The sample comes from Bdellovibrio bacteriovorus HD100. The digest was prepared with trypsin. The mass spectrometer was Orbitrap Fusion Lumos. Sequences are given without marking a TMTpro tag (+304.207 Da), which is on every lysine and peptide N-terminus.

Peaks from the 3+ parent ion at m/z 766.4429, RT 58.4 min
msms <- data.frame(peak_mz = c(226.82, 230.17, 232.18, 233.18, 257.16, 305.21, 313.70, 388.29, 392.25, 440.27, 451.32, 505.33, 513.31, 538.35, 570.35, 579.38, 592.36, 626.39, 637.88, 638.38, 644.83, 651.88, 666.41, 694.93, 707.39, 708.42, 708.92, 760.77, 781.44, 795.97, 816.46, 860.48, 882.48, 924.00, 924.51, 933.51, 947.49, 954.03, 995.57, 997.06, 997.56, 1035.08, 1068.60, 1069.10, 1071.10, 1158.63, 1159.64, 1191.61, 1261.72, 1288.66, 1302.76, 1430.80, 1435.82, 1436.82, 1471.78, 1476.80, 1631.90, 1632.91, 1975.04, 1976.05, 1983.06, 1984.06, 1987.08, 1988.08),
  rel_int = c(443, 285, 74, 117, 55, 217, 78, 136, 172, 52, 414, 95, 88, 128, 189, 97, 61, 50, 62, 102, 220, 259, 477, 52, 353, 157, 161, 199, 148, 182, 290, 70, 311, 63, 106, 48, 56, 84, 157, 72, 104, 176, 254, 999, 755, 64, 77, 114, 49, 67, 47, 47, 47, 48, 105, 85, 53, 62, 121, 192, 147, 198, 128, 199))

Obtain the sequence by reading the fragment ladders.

The precursor sits at m/z 766.4429 with charge 3+, so the neutral mass is 2296.307 Da.

We read the y series from the C-terminus, starting from water plus a proton (19.018):
y1 451.32: +432.30 = K(+304.21)
y2 579.38: +128.06 = Q
y3 666.41: +87.03 = S
y4 781.44: +115.03 = D
y5 882.48: +101.04 = T
y6 995.57: +113.09 = L/I
y7 1158.63: +163.06 = Y
Remainder from the last y ion to MH+: 1138.68 = a gap, left open

b series, reading in from the N-terminus, initial value a proton (1.007):
b1 392.25: +391.24 = S with the terminal +304.21
b2 505.33: +113.08 = L/I
b3 592.36: +87.03 = S
b4 707.39: +115.03 = D
b6 1302.76: +595.37 = a gap that could be K(+304.21) + Y
b? 1631.90: +329.14 = a gap, left open
(MH+ - H2O) less the final b ion: 647.40 = a gap, left open

The complement of y 1158.63 lies 432.30 from b 707.39: K(+304.21)

It matches SLSDKYLTDSQK, which is 2296.310 Da by calculation. These steps cannot tell L from I.

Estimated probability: 99%
Marked peaks: 305.21: intact tag; 392.25: b1; 451.32: y1; 505.33: b2; 570.35: b5++; 579.38: y2; 592.36: b3; 651.88: b6++; 666.41: y3; 707.39: b4; 708.42: b7++; 708.92: b7++ 13C; 760.77: precursor-NH3+++; 781.44: y4; 795.97: y8++; 816.46: b9++; 882.48: y5; 924.00: b11++; 924.51: b11++ 13C; 995.57: y6; 1158.63: y7; 1159.64: y7 13C; 1302.76: b6; 1631.90: b9; 1632.91: b9 13C
Further peaks fit a co-eluting peptide: AHIVATNPPFGSAAGTNITR (3+), giving 513.31: b2; 626.39: b3; 947.49: y10; 1191.61: y12; 1288.66: y13